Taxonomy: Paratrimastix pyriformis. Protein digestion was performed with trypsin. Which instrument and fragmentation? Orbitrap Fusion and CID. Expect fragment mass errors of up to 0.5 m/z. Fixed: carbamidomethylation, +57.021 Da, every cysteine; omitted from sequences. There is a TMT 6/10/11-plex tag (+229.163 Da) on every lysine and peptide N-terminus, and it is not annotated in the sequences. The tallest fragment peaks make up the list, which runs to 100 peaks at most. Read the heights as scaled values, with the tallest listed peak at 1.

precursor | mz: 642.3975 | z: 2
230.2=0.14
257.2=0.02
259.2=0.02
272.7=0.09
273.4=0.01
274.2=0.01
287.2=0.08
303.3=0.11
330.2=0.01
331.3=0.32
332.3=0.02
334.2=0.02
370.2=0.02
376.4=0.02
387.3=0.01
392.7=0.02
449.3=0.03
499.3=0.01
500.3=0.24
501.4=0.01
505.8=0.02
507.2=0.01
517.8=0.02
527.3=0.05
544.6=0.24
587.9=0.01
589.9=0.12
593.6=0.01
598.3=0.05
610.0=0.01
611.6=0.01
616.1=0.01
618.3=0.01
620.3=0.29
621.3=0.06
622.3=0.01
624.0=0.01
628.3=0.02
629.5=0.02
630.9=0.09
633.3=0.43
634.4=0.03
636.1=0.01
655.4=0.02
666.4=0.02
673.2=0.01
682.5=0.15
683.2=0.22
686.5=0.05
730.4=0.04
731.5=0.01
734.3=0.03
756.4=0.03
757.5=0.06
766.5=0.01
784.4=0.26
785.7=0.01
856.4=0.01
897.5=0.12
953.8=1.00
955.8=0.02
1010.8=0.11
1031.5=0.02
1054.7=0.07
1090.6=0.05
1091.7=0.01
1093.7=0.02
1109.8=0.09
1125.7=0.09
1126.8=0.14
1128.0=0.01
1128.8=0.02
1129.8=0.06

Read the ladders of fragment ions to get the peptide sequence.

The precursor at m/z 642.3975, charge 2+, has a neutral mass of 1282.780 Da.

y series, read from the C-terminus, starting from water plus a proton (19.018):
y? 500.3: +481.3 = a stretch that the mass alone does not identify
y? 629.5: +129.2 = E
y? 686.5: +57.0 = G
y? 757.5: +71.0 = A
y? 953.8: +196.3 = tentatively P + V, order unknown
The gap from the last y ion to the whole peptide (MH+) is 330.0, which corresponds to T with the terminal +229.16

b series from the N-terminal end, starting value H+ (1.007):
b1 331.3: +330.3 = T with the terminal +229.16
b3 527.3: +196.0 = tentatively P + V, order unknown
b4 598.3: +71.0 = A
b5 655.4: +57.1 = G
b6 784.4: +129.0 = E
b7 897.5: +113.1 = L/I
b8 1010.8: +113.3 = L/I
b9 1109.8: +99.0 = V
Taking water and the last b ion from MH+ leaves 156.0 = R

Sequence with mass gaps: T{196.0}AGELLVR. L is written for L/I.

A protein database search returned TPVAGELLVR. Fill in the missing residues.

196.0: PV, 196.121 by calculation
Calculated mass 1282.781 Da; observed 1282.780 Da.

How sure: 0.99
Explained peaks: 500.3 (y4) | 629.5 (y5 +E) | 686.5 (y6 +G) | 757.5 (y7 +A) | 953.8 (y9 +PV) | 331.3 (b1 +T) | 527.3 (b3 +PV) | 598.3 (b4 +A) | 655.4 (b5 +G) | 784.4 (b6 +E) | 897.5 (b7 +L) | 1010.8 (b8 +L) | 1109.8 (b9 +V) | 303.3 (a1) | 756.4 (a6) | 633.3 (precursor-H2O++) | 501.4 (y4 isotope)